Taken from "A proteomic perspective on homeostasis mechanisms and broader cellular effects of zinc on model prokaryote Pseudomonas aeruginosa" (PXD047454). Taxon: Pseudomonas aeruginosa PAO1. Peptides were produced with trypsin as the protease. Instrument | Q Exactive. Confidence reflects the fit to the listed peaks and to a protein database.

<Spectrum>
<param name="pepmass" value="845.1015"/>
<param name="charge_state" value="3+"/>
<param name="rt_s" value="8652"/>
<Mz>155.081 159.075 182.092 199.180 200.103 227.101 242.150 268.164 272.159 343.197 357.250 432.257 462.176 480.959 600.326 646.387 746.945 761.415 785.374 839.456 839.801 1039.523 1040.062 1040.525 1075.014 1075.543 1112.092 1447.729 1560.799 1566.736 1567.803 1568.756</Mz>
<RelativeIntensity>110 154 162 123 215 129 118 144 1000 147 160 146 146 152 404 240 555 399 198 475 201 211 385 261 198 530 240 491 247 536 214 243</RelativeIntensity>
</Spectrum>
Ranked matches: {"TGLIAGSGGASTLNQMEAIDTLREK": 0.90}
PTMs: none; Theoretical neutral mass: 2532.2854 Da; Precursor mass error: -1.1 ppm; Protein: 3-oxoacyl-[acyl-carrier-protein] synthase 1 (fabB, Q02K94); Species: Pseudomonas aeruginosa; Neutral mass: 2532.283 Da; Residues whose order the peaks leave open: T1-G2, G6-S7, G8-T12, N14-I19, T21-L22, R23-K25
Interpreted peaks: 159.075: b2; 242.150: int IAG; 272.159: b3; 432.257: y3; 600.326: b7; 646.387: y5; 761.415: y6; 1039.523: y20 2+; 1075.014: y21 2+; 1447.729: y12; 1560.799: y13